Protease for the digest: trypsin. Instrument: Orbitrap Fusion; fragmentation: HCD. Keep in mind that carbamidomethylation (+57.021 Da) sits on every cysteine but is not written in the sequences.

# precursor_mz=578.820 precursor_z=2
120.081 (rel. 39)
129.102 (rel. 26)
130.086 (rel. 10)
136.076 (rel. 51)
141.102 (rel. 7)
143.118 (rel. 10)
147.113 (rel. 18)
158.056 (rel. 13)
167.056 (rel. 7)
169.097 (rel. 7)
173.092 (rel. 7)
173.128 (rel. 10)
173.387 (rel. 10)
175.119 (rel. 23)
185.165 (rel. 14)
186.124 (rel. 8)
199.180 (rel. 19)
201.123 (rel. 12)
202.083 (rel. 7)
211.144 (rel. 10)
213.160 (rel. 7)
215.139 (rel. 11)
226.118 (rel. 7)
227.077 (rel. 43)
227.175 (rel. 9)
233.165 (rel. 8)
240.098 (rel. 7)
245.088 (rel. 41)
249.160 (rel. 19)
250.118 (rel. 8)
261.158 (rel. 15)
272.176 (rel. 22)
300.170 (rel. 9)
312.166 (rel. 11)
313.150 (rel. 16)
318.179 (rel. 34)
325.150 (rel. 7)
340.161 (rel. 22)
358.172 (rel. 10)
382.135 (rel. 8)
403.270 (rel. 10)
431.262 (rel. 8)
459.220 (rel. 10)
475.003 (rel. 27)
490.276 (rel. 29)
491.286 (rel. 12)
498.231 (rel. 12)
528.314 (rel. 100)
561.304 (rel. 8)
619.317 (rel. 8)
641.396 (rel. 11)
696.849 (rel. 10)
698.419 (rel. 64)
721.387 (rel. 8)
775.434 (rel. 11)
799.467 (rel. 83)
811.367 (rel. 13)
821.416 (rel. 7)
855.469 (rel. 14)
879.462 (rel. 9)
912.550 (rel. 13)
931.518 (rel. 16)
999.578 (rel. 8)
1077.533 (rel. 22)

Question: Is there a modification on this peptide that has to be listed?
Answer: Yes, the peptide carries carbamylation on the N-terminus.

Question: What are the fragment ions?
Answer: 147.113 -> y1 | 261.158 -> y3 | 318.179 -> y4 | 431.262 -> y5 | 528.314 -> y6 | 641.396 -> y7 | 698.419 -> y8 | 799.467 -> y9 | 912.550 -> y10 | 999.578 -> y11 | 158.056 -> b1 | 245.088 -> b2 | 358.172 -> b3 | 459.220 -> b4 | 129.102 -> y1-H2O | 130.086 -> y1-NH3 | 186.124 -> y2-H2O | 491.286 -> y11-H2O 2+ | 227.077 -> b2-H2O | 340.161 -> b3-H2O | 498.231 -> b5-H2O | 879.462 -> b9-NH3 | 173.128 -> int SL-CO | 201.123 -> int SL | 211.144 -> int LP | 215.139 -> int LT

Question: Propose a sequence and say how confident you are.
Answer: [Carbamyl]-NSLTGLPIGGGK (very likely, 90%)

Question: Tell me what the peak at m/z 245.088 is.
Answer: The ion b2 gives the peak at m/z 245.088; it corresponds to the first 2 residues (NS), charge 1+.

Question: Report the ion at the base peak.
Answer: m/z 528.314 corresponds to y6, i.e. the last 6 residues (PIGGGK), charge 1+.